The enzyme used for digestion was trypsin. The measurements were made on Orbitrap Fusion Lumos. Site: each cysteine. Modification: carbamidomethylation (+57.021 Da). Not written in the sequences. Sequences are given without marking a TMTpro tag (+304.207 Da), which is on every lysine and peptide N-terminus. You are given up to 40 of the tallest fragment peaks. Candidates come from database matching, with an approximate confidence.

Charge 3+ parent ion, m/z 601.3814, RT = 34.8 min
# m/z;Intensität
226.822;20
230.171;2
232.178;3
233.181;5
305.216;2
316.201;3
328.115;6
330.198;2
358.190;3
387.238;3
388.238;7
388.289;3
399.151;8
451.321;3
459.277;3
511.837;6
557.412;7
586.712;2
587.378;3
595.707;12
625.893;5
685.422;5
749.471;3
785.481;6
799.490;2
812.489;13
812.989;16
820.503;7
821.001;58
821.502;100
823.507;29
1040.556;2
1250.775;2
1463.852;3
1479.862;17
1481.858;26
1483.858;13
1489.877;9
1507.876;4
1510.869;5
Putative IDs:
#1 RKEVETK - highly likely, 90%
PTMs: only the fixed ones
Intensity explained: 7%
Bonds covered: 3 of 6
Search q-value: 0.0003
Neutral mass: 1801.122 Da
Order not fixed by the main ion series: R1-E3, V4-E5
Identified fragments: 595.71 [precursor-17(3+)]; 511.84 [b_3(2+)]; 625.89 [b_5(2+)]; 451.32 [y_1]; 1250.78 [b_5]; 305.22 [intact tag]